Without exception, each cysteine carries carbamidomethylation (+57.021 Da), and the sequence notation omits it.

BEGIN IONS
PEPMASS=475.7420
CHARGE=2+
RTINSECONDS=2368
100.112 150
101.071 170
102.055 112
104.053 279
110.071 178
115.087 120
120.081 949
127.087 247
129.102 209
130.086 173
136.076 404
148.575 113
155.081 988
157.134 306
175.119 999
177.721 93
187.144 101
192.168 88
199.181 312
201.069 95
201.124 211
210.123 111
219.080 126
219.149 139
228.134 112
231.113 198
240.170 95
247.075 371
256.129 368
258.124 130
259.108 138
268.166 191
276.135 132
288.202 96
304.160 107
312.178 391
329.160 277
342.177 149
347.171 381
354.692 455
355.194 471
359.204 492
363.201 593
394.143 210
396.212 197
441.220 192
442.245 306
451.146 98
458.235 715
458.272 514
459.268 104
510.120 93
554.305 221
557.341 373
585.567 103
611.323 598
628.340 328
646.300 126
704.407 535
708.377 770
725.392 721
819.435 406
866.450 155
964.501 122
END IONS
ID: MDFVVPSR
ID confidence: very high, 99%
Lower-ranked matches: none
Modified residues: none; Chemical formula: C42H67N11O12S; Precursor error: +0.3 ppm; Share of listed intensity explained: 29%; Backbone bonds with an ion: 6 of 7; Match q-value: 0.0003; From protein: Large ribosomal subunit assembly factor BipA (typA, O06563); Position in protein: 460-467; Precursor neutral mass: 949.469 Da
Annotation: 104.053 (imm M), 120.081 (imm F), 175.119 (y1), 219.080 (a2), 247.075 (b2), 342.177 (y3-NH3), 359.204 (y3), 394.143 (b3), 458.272 (y4), 557.341 (y5), 704.407 (y6), 819.435 (y7)
Looks chimeric with: QFAIPGTPGLEHR [z=3] - 276.135 (b2), 312.178 (y2), 347.171 (b3), 441.220 (y3), 554.305 (y4), 611.323 (y5), 708.377 (y6), 866.450 (y8)

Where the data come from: The study's record names Homo sapiens and Mycobacterium tuberculosis H37Rv. Conditions of this sample: material: exhaled breath condensate; extract: total protein, trypsin digest. Proteolysis was carried out with trypsin. Acquisition was done on Q Exactive HF-X.